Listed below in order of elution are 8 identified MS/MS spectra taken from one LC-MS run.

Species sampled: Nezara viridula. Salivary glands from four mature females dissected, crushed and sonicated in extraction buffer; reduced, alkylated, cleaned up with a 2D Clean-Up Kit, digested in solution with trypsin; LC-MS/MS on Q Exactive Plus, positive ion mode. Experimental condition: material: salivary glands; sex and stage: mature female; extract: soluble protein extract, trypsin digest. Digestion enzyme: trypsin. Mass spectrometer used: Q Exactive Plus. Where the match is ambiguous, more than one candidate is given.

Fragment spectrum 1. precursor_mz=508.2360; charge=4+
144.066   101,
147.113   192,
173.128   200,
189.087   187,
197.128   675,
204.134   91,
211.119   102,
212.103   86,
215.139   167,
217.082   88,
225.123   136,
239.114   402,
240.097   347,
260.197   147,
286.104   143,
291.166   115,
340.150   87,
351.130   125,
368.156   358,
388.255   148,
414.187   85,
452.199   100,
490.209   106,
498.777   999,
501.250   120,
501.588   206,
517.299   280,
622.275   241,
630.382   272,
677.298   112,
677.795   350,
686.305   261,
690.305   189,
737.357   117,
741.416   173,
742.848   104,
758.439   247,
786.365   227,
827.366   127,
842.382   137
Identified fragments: 147.113 y1 | 204.134 y2 | 215.139 a2 | 225.123 b2-18 | 291.166 y3 | 340.150 b3-18 | 622.275 y11^2+ | 677.298 y12-18^2+ | 677.795 y12-17^2+ | 686.305 y12^2+ | 742.848 y13^2+ | 786.365 y14^2+ | 842.382 y8
Potential peptides:
- EIDTSIQYTHHDNNASGK: 0.90
Mass error: +0.6 ppm | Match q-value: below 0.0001 | Order not shown by the fragments: E1-T4, Y8-H10, H11-A15

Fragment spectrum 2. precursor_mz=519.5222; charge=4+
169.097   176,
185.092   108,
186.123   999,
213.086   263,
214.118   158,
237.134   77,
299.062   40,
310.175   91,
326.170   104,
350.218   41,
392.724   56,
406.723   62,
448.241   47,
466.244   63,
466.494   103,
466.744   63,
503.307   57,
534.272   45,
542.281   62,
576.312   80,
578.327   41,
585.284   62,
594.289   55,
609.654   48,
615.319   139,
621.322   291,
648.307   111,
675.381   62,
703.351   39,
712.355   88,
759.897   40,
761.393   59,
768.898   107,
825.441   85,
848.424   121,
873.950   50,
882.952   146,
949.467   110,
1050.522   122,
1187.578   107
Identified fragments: 185.092 PD-28 internal | 186.123 a2 | 213.086 PD internal | 214.118 b2 | 237.134 HV internal | 310.175 y2 | 326.170 PDI internal | 350.218 LHV internal | 466.244 y16^4+ | 466.494 y16^4+ isotope | 466.744 y16^4+ 2nd isotope | 534.272 y4 | 576.312 PDILH internal | 585.284 y10-18^2+ | 594.289 y10^2+ | 621.322 y16^3+ | 648.307 y5 | 675.381 PDILHV internal | 703.351 y12-18^2+ | 712.355 y12^2+ | 759.897 y13-18^2+ | 761.393 y6 | 768.898 y13^2+ | 825.441 y14^2+ | 848.424 y7 | 873.950 y15-18^2+ | 882.952 y15^2+ | 949.467 y8 | 1050.522 y9 | 1187.578 y10
Potential peptides:
- NVPDILHVHTTSINSHYK: 0.99
Mass error: +0.1 ppm | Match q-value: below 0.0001 | Order not shown by the fragments: N1-V2, H7-V8, S15-H16, Y17-K18

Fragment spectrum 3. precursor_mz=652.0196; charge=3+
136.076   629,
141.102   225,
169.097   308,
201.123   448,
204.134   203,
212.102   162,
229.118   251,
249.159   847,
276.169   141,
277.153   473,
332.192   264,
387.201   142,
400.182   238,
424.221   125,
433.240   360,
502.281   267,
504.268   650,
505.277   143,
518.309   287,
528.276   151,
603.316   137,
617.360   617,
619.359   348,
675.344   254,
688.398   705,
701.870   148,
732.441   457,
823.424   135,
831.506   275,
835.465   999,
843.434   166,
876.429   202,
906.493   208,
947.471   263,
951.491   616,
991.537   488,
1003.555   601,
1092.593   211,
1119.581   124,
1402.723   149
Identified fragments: 136.076 Y immonium | 141.102 PA-28 internal | 169.097 PA internal | 204.134 y2 | 249.159 a2 | 276.169 FK internal | 277.153 b2 | 332.192 y4 | 387.201 PAFA internal | 400.182 PSSQ internal | 424.221 b3 | 433.240 y5 | 502.281 y11^2+ | 617.360 y7 | 688.398 y8 | 701.870 y15^2+ | 835.465 y9 | 951.491 b8 | 1003.555 y11 | 1119.581 b10 | 1402.723 y15
Potential peptides:
- IYFKPSSQPAFAIATGAGK: 0.99
Mass error: +0.5 ppm | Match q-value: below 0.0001 | Order not shown by the fragments: I1-Y2, P5-Q8, P9-A10, I13-A14, G16-A17, G18-K19

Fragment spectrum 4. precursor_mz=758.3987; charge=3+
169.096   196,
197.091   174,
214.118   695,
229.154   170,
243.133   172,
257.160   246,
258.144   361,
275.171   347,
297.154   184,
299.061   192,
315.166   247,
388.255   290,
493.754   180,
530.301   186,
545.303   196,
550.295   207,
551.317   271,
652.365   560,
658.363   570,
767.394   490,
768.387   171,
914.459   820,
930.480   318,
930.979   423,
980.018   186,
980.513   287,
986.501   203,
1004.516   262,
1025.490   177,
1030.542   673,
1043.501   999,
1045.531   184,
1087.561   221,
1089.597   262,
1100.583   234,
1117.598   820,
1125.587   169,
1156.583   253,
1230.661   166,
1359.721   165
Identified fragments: 197.091 b2-17 | 214.118 b2 | 243.133 IE internal | 257.160 y2-18 | 258.144 y2-17 | 275.171 y2 | 297.154 b3-18 | 315.166 b3 | 388.255 y3 | 493.754 b9-18^2+ | 550.295 b10-18^2+ | 551.317 y4 | 652.365 y5 | 767.394 y6 | 914.459 y7 | 930.480 y15^2+ | 930.979 y15^2+ isotope | 980.018 y16^2+ | 980.513 y16^2+ isotope | 986.501 b9-18 | 1004.516 b9 | 1025.490 y8-18 | 1030.542 y17^2+ | 1043.501 y8 | 1087.561 y18^2+ | 1089.597 a10 | 1100.583 b10-17 | 1117.598 b10 | 1156.583 y9 | 1359.721 b12
Potential peptides:
- VNTVSRPYSLIEFDTYIQK: 0.99
Mass error: +0.1 ppm | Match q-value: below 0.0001 | Order not shown by the fragments: S5-S9, Q18-K19

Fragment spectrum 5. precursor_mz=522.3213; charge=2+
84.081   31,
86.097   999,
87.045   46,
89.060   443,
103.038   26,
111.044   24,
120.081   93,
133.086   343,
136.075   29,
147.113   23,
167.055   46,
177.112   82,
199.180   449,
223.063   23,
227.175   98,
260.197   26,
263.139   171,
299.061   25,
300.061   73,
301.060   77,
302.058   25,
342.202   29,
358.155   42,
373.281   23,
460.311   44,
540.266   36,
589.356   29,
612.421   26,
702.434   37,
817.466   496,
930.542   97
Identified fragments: 84.081 K-17 immonium | 86.097 L/I immonium | 147.113 y1 | 199.180 a2 | 227.175 b2 | 260.197 y2 | 342.202 b3 | 373.281 y3 | 460.311 y4 | 589.356 y5 | 702.434 y6 | 817.466 y7 | 930.542 y8
Potential peptides:
- IIDLESLLK: 0.99
Mass error: +0.6 ppm | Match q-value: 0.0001 | Order not shown by the fragments: none

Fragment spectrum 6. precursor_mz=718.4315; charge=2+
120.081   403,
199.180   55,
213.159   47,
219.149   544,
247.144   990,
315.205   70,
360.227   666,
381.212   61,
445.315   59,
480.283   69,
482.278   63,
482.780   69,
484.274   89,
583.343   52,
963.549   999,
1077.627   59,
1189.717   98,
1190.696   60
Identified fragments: 120.081 F immonium | 213.159 VL internal | 219.149 a2 | 247.144 b2 | 360.227 b3 | 381.212 y3 | 480.283 y4 | 482.278 y9^2+ | 482.780 y9^2+ isotope | 484.274 PTTAL internal | 583.343 PTTALV internal | 963.549 y9 | 1189.717 y11
Potential peptides:
- FVLLPTTALVFSK: 0.90
Mass error: -0.1 ppm | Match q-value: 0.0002 | Order not shown by the fragments: F1-V2, P5-L9, F11-K13

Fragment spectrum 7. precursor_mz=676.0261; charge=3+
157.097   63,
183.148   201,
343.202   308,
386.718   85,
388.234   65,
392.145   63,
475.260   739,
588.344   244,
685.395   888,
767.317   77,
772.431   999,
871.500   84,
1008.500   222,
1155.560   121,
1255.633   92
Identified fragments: 343.202 y7^2+ | 386.718 y8^2+ | 388.234 y4 | 392.145 FED internal | 475.260 y5 | 588.344 y6 | 685.395 y7 | 772.431 y8 | 871.500 y9 | 1008.500 b8 | 1155.560 b9
Potential peptides:
- IKFDIFEDFVSPISAAAR: 0.90
Mass error: -0.3 ppm | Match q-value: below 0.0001 | Order not shown by the fragments: I1-D8, A15-R18

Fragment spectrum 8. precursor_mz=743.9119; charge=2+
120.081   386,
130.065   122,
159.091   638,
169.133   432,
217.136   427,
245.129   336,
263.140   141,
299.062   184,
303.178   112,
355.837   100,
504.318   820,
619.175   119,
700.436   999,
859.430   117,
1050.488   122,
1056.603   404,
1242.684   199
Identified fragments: 120.081 F immonium | 159.091 W immonium | 217.136 a2 | 245.129 b2 | 504.318 y4 | 700.436 y6 | 1056.603 y10 | 1242.684 y11
Potential peptides:
- LMWGEGIPVPFLK: 0.90
Mass error: +2.6 ppm | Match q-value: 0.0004 | Order not shown by the fragments: L1-M2, G4-I7, P8-V9, P10-K13